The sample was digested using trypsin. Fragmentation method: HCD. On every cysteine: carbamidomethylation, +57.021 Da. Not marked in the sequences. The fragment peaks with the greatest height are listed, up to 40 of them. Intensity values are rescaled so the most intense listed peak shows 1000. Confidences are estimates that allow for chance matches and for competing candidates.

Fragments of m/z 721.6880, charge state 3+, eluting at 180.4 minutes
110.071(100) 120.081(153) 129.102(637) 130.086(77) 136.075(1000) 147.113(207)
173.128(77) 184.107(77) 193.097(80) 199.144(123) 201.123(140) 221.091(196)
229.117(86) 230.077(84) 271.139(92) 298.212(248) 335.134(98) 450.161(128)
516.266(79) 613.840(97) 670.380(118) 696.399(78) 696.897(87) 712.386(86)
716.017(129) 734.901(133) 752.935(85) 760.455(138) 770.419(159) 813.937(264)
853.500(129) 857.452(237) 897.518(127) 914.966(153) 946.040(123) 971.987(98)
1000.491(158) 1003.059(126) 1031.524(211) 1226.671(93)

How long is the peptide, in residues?
21 amino acid residues.

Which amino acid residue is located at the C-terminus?
It is lysine (K).

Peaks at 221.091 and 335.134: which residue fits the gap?
For a gap of 114.043, the match is asparagine (N), with residue mass 114.043.

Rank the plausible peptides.
1) YGNDSSAELSELHSAALASLK | 99%

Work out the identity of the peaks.
imm. H	110.07
y1-H2O	129.10
y1-NH3	130.09
imm. Y	136.08
y1	147.11
a2	193.10
y4-NH3++	201.12
b2	221.09
int. ND	230.08
b3	335.13
b4	450.16
y12++	613.84
y13++	670.38
precursor-NH3+++	716.02
y14++	734.90
y8	760.46
y15++	770.42
y16++	813.94
y17++	857.45
y9	897.52
y18++	914.97
y19++	971.99
y20++	1000.49
y12	1226.67

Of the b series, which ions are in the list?
b2, b3 and b4.